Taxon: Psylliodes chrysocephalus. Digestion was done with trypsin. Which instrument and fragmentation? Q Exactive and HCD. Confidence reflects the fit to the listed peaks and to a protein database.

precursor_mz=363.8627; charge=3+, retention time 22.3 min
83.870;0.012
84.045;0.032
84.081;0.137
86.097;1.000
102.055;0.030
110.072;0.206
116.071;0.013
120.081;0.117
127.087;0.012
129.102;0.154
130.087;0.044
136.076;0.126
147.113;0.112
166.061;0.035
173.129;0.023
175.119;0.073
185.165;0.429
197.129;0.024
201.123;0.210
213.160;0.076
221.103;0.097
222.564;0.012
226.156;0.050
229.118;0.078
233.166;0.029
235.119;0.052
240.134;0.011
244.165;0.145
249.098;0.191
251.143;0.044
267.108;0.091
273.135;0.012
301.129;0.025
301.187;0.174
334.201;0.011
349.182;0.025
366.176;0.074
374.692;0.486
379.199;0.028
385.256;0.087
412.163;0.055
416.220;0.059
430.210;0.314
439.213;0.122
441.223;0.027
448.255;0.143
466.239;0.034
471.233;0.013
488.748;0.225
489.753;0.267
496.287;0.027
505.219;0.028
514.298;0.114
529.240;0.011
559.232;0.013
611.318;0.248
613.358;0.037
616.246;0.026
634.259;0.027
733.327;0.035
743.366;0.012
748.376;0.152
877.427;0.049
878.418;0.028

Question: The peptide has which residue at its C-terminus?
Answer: K, lysine.

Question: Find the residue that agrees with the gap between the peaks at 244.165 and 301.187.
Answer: The interval measures 57.022 and matches glycine (G), residue mass 57.021.

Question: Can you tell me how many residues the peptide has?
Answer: Residue count: 9.

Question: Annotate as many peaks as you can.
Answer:
147.113  y1
244.165  y2
301.187  y3
448.255  y4
611.318  y5
748.376  y6
374.692  y6^2
877.427  y7
439.213  y7^2
488.748  y8^2
213.160  b2
240.134  b4^2
129.102  y1-H2O
130.087  y1-NH3
226.156  y2-H2O
366.176  y6-NH3^2
430.210  y7-H2O^2
185.165  a2
201.123  int. VE-CO
229.118  int. VE
249.098  int. EH-H2O
267.108  int. EH
273.135  int. HY-CO
301.129  int. HY
505.219  int. HYFG
529.240  int. VEHY
84.045  imm. E-H2O
84.081  imm. K-NH3
86.097  imm. L/I
102.055  imm. E
110.072  imm. H
120.081  imm. F
136.076  imm. Y

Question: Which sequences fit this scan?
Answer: LVEHYFGPK
Certainty: 99%

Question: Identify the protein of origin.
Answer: Apolipophorin (PSYICH_LOCUS3168, A0A9P0CET2), residues 672 to 680.

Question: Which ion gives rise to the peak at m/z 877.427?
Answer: The peak at m/z 877.427 is y7: the last 7 residues (EHYFGPK), charge 1+.

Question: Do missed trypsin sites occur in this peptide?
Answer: No.